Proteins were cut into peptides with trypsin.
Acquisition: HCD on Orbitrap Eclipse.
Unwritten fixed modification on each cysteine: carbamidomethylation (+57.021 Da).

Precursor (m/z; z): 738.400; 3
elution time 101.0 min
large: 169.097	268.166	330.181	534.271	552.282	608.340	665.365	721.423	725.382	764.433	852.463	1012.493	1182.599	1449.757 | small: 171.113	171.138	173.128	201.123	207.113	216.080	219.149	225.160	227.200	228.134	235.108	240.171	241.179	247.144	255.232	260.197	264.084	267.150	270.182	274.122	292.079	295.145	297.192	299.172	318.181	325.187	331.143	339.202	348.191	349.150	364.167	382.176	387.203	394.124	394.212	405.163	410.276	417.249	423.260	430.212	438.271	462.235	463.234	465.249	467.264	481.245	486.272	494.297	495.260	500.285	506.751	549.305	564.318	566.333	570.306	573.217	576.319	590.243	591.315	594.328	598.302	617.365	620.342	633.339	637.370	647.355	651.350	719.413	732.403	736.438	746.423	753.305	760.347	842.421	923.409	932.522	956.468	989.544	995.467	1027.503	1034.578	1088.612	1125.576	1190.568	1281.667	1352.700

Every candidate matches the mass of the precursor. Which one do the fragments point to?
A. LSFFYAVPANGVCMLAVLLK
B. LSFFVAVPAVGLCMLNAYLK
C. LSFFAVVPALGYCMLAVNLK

Best fit: B
How many b and y ions does each candidate match? 4 for A, 22 for B and 11 for C.

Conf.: 99%
Matched peaks: 169.097 -> PA internal; 171.113 -> VA internal; 173.128 -> a2; 201.123 -> b2; 207.113 -> SF-CO internal; 219.149 -> FV-CO internal; 228.134 -> LN internal; 235.108 -> SF internal; 247.144 -> FV internal; 260.197 -> y2; 264.084 -> CM-CO internal; 267.150 -> FF-CO internal; 268.166 -> AVP internal; 270.182 -> VAV internal; 274.122 -> LC internal; 292.079 -> CM internal; 295.145 -> FF internal; 299.172 -> LNA internal; 318.181 -> FVA internal; 325.187 -> PAVG internal; 330.181 -> b3-H2O; 331.143 -> GLC internal; 339.202 -> AVPA internal; 348.191 -> b3; 349.150 -> NAY internal; 364.167 -> SFF-H2O internal; 382.176 -> SFF internal; 394.212 -> FFV internal; 405.163 -> LCM internal; 417.249 -> FVAV internal; 423.260 -> y3; 430.212 -> VGLC internal; 438.271 -> PAVGL internal; 462.235 -> LNAY internal; 465.249 -> FFVA internal; 467.264 -> a4; 481.245 -> SFFV internal; 494.297 -> y4; 495.260 -> b4; 506.751 -> y8^2; 566.333 -> a5; 576.319 -> b5-H2O; 591.315 -> y5-NH3; 594.328 -> b5; 598.302 -> PAVGLC internal; 608.340 -> y5; 637.370 -> a6; 647.355 -> b6-H2O; 665.365 -> b6; 721.423 -> y6; 725.382 -> y13^2; 732.403 -> prec-H2O^3; 736.438 -> a7; 746.423 -> b7-H2O; 764.433 -> b7; 852.463 -> y7; 932.522 -> b9; 995.467 -> y8-NH3; 1012.493 -> y8; 1088.612 -> b11; 1125.576 -> y9; 1182.599 -> y10; 1281.667 -> y11; 1352.700 -> y12; 1449.757 -> y13